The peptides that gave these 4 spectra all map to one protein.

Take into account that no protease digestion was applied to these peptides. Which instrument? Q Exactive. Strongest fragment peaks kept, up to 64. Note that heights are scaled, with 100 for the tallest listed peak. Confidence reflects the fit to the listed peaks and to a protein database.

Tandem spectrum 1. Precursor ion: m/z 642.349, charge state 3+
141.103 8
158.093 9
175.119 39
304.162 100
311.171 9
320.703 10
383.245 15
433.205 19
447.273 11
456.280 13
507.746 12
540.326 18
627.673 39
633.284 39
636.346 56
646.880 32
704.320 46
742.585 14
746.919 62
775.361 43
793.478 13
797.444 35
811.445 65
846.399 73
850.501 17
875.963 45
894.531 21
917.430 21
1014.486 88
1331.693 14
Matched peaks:
ion	m/z
y1 +R	175.119
y2 +E	304.162
y3 +E	433.205
y5 +AE	633.284
y6 +A	704.320
y7 +A	775.361
y8 +A	846.399
y9 +A	917.430
y10 +P	1014.486
y10(2+)	507.746
b6(2+)	320.703
b9(2+) +VAT	456.280
b11(2+) +PA	540.326
b14(2+) +AAA	646.880
b16(2+) +AE	746.919
b17(2+) +E	811.445
b18(2+) +E	875.963
y1-NH3	158.093
b8-NH3	793.478
b9-NH3	894.531
b9-H2O(2+)	447.273
prec-H2O(3+)	636.346
internal PAAA	311.171
Peptide call: GAKRRAVATPAAAAAEEER - almost certain

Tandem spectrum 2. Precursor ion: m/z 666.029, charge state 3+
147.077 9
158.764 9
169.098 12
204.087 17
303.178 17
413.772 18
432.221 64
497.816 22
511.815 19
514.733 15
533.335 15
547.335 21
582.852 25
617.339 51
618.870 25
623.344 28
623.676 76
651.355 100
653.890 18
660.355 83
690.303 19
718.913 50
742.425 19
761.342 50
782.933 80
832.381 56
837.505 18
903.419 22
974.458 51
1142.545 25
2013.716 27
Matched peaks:
ion	m/z
y1 +Q	147.077
y2 +R	303.178
y3 +E	432.221
y5 +EE	690.303
y6 +A	761.342
y7 +A	832.381
y8 +A	903.419
y9 +A	974.458
y11 +PA	1142.545
b10(2+)	511.815
b11(2+) +A	547.335
b12(2+) +A	582.852
b14(2+) +AA	653.890
b16(2+) +EE	782.933
y10-NH3(2+)	514.733
b8-NH3	837.505
prec-NH3(3+)	660.355
internal PA	169.098
Peptide call: AKRRAVATPAAAAAEEERQ - almost certain

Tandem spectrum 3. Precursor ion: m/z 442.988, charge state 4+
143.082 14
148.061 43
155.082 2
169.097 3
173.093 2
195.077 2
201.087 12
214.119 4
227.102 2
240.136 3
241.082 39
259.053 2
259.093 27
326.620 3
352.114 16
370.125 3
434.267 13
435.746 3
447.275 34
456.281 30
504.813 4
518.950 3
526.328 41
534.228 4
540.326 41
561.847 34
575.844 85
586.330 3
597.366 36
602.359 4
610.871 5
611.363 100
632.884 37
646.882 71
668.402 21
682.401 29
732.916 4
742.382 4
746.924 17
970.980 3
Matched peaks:
ion	m/z
y1 +E	148.061
b9(2+)	456.281
b10(2+) +P	504.813
b11(2+) +A	540.326
b12(2+) +A	575.844
b13(2+) +A	611.363
b14(2+) +A	646.882
b15(2+) +A	682.401
b16(2+) +E	746.924
y2-H2O	259.093
b3-NH3	240.136
b9-H2O(2+)	447.275
b13-H2O(2+)	602.359
internal AA	143.082
internal AT-H2O	155.082
internal PA	169.097
internal AT	173.093
internal AE	201.087
internal AAA	214.119
Peptide call: GAKRRAVATPAAAAAEEE - almost certain

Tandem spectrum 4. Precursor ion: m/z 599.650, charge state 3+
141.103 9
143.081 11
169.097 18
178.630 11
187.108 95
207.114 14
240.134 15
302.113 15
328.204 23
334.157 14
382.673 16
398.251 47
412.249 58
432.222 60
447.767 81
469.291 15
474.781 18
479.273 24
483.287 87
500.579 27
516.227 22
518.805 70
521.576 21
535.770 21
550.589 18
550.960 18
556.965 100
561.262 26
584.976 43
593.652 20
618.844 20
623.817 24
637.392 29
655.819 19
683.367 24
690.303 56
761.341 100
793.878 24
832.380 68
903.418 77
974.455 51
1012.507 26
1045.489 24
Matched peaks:
ion	m/z
y3 +ERQ	432.222
y4 +E	561.262
y5 +E	690.303
y6 +A	761.341
y7 +A	832.380
y8 +A	903.418
y9 +A	974.455
y10 +A	1045.489
b6(2+)	328.204
b8(2+) +PA	412.249
b9(2+) +A	447.767
b10(2+) +A	483.287
b11(2+) +A	518.805
b13(2+) +AE	618.844
b14(2+) +E	683.367
b6-H2O	637.392
prec-H2O(3+)	593.652
internal PA-CO	141.103
internal AA	143.081
internal PA	169.097
internal PAA	240.134
internal RAVA	398.251
Peptide call: RRAVATPAAAAAEEERQ - almost certain

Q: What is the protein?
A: Large neutral amino acids transporter small subunit 1 (Slc7a5, Q9Z127, Mus musculus).

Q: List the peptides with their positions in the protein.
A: GAKRRAVATPAAAAAEEE (5-22), GAKRRAVATPAAAAAEEER (5-23), AKRRAVATPAAAAAEEERQ (6-24), RRAVATPAAAAAEEERQ (8-24).

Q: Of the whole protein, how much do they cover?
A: The protein has 512 residues and they cover 20 of them (4%).